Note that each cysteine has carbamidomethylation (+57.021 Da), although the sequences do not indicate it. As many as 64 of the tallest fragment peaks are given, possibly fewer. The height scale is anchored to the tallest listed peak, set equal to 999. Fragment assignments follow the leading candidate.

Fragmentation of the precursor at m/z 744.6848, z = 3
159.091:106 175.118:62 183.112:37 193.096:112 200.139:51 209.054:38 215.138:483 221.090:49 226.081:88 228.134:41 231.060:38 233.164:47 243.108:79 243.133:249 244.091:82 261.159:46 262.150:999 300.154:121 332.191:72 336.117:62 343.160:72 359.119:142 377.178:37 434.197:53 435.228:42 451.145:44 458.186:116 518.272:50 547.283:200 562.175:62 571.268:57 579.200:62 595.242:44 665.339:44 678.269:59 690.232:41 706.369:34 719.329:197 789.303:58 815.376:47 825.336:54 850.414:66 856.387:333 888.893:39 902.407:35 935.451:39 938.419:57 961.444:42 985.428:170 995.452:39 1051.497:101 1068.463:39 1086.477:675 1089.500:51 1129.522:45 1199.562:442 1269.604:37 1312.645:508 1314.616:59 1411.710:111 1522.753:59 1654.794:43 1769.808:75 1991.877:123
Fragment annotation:
ion	m/z
y1	175.118
internal GY-CO	193.096
internal QV-CO	200.139
a2	215.138
internal GY	221.090
internal QV	228.134
internal DD	231.060
b2	243.133
internal DQ	244.091
y2	262.150
b3	300.154
internal GYD	336.117
internal DQV	343.160
internal DDQ	359.119
y3	377.178
y4	434.197
internal GYDD	451.145
internal DDQV	458.186
y5	547.283
y7	719.329
y8	856.387
y9	985.428
y18 2+	995.452
y10-H2O	1068.463
y10	1086.477
y11	1199.562
y12	1312.645
y13	1411.710
y14-NH3	1522.753
y15	1654.794
y16	1769.808
Peptide: IEGYDDQVLITEHGDLGN(deam)SR
Probability correct: 99%
Modifications: deamidation on N18
Formula: C94H146N26O37
Calculated monoisotopic mass: 2231.0342 Da
Explained intensity: 75%
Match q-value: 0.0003
Residues whose order the peaks leave open: I1-E2, D6-Q7, G14-D15

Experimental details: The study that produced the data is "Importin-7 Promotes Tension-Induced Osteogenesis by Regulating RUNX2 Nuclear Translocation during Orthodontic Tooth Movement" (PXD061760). Sampled organism(s): Rattus norvegicus. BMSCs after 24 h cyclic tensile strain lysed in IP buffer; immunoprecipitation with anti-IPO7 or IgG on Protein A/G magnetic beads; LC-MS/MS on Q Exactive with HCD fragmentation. Sample conditions: material: bone marrow mesenchymal stem cells (lysate); pull-down: anti-IPO7 antibody; extract: immunoprecipitate. The digestion used trypsin. What were the spectra measured on? Q Exactive. Processing: isotope clusters collapsed and converted to charge 1; other peaks left as measured.